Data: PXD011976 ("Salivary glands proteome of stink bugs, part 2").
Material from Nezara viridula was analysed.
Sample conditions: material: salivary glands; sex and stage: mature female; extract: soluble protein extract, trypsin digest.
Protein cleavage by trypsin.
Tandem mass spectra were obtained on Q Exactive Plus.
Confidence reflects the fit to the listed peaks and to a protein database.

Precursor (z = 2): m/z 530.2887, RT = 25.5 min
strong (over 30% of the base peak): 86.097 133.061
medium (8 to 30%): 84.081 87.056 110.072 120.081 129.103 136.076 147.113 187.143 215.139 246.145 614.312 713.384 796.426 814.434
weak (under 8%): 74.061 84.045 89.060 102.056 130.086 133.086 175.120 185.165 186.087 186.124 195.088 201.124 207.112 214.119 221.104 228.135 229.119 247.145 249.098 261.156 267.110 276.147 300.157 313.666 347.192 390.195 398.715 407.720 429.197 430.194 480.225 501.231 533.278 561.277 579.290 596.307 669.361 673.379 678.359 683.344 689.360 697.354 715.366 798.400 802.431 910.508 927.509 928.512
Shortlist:
1. GKEDALVTLN, almost certain
PTMs: none
Molecular formula: C45H78N12O17
Precursor error: +1.9 ppm
Share of listed intensity explained: 71%
Bonds covered: 7 of 9
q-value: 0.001
Protein's organism: Nezara viridula
Observed mass: 1058.563 Da
Stretches of unproven order: G1-K2, E3-D4
Peak labels: 133.061 y1; 86.097 imm. L/I; 246.145 y2; 614.312 b6; 215.139 int. TL; 713.384 b7; 187.143 int. TL-CO; 796.426 b8-H2O; 84.081 imm. K-NH3; 87.056 imm. N; 814.434 b8; 347.192 y3; 229.119 y2-NH3; 186.124 b2; 398.715 b8-H2O 2+; 102.056 imm. E; 501.231 b5; 928.512 b9 isotope; 74.061 imm. T; 927.509 b9; 201.124 int. VT; 84.045 imm. E-H2O; 429.197 int. EDAL; 407.720 b8 2+; 300.157 int. DAL; 228.135 y2-H2O; 430.194 b4; 596.307 b6-H2O